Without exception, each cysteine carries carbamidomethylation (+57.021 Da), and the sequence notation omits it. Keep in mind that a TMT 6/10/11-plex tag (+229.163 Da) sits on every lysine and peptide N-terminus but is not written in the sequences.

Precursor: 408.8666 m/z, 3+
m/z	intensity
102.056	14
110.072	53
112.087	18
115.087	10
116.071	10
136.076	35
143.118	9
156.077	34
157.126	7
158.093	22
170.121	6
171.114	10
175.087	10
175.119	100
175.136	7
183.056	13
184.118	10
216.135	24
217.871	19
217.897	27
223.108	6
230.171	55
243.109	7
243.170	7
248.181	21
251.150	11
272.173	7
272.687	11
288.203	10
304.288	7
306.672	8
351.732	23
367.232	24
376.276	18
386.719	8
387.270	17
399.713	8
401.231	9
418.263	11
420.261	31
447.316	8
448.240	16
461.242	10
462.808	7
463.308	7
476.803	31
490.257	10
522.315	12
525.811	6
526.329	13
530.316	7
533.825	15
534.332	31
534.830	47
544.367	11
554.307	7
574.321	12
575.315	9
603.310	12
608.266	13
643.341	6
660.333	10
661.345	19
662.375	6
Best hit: HSYCCIR (95%)
Mods: only the fixed ones | Molecular formula: C48[13C]4H82N15[15N]O14S2 | Calculated monoisotopic mass: 1223.5742 Da | Share of listed intensity explained: 33% | Bond coverage: 5 of 6 | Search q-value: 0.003 | Protein: Adhesion G protein-coupled receptor L1 (Adgrl1, O88917) | Position in protein: 1113-1119
What each peak is:
102.056	14	n/a
110.072	53	H immonium
112.087	18	R-17 immonium
115.087	10	n/a
116.071	10	n/a
136.076	35	Y immonium
143.118	9	n/a
156.077	34	n/a
157.126	7	n/a
158.093	22	y1-17
170.121	6	n/a
171.114	10	n/a
175.087	10	n/a
175.119	100	y1
175.136	7	n/a
183.056	13	n/a
184.118	10	b1(2+)
216.135	24	n/a
217.871	19	n/a
217.897	27	n/a
223.108	6	n/a
230.171	55	tag ion
243.109	7	n/a
243.170	7	n/a
248.181	21	n/a
251.150	11	n/a
272.173	7	n/a
272.687	11	n/a
288.203	10	y2
304.288	7	n/a
306.672	8	n/a
351.732	23	n/a
367.232	24	b1
376.276	18	n/a
386.719	8	n/a
387.270	17	n/a
399.713	8	n/a
401.231	9	n/a
418.263	11	n/a
420.261	31	n/a
447.316	8	n/a
448.240	16	y3
461.242	10	n/a
462.808	7	n/a
463.308	7	n/a
476.803	31	n/a
490.257	10	n/a
522.315	12	n/a
525.811	6	n/a
526.329	13	n/a
530.316	7	n/a
533.825	15	n/a
534.332	31	n/a
534.830	47	n/a
544.367	11	n/a
554.307	7	n/a
574.321	12	n/a
575.315	9	n/a
603.310	12	n/a
608.266	13	y4
643.341	6	n/a
660.333	10	n/a
661.345	19	n/a
662.375	6	n/a

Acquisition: Sample species: Rattus norvegicus. Protein cleavage by trypsin. The instrument in this experiment was Q Exactive HF; ions were fragmented by HCD.